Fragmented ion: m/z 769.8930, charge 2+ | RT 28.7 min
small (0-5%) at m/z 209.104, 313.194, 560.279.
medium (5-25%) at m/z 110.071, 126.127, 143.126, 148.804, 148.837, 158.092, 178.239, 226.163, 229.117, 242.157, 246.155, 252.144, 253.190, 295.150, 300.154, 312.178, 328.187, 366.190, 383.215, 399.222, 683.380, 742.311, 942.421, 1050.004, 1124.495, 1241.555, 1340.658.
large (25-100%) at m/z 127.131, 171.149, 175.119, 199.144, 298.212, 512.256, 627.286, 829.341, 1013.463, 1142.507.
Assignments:
- 175.12: y1
- 312.18: y2
- 383.22: y3
- 512.26: y4
- 627.29: y5
- 742.31: y6
- 829.34: y7
- 942.42: y8
- 1013.46: y9
- 1142.51: y10
- 199.14: b2
- 298.21: b3
- 158.09: y1-17
- 295.15: y2-17
- 366.19: y3-17
- 1124.50: y10-18
- 171.15: a2
- 209.10: internal AH
- 229.12: internal VE
- 300.15: internal VEA
- 328.19: internal VVE
- 399.22: internal VVEA
- 110.07: imm. H
Possible peptides:
* VVVVEALSDDEAHR	0.99
PTMs: none
Formula: C65H107N19O24
Monoisotopic mass: 1537.7736 Da
Mass error: -1.4 ppm
Matched intensity: 71%
Backbone bonds with an ion: 12 of 13
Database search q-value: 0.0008
Source protein: O-methyltransferase family 2 (KCV87_04075, A0A1U9Y7P9)
Taxon: Actinosynnema pretiosum
Measured neutral mass: 1537.771 Da
Stretches of unproven order: none

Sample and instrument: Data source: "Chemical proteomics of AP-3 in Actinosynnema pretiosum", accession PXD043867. Organism(s): Actinosynnema pretiosum. Mycelial lysate incubated with probe, UV 365 nm crosslinking, click to biotin-azide, streptavidin enrichment, on-bead trypsin digestion, TMT 126 (dead-YNE) / 127 (QG-YNE) labelling; nanoLC PepMap C18, Orbitrap Fusion Lumos. Recorded for this sample: strain: ATCC 31280; material: mycelium cell lysate; genotype: wild type; extract: photoaffinity probe pull-down, streptavidin enrichment; tmt mix: dead-YNE control probe (126) and QG-YNE AP-3 probe (127). Digestion was done with trypsin. Fragmentation was carried out by HCD, with Orbitrap Fusion Lumos as the instrument.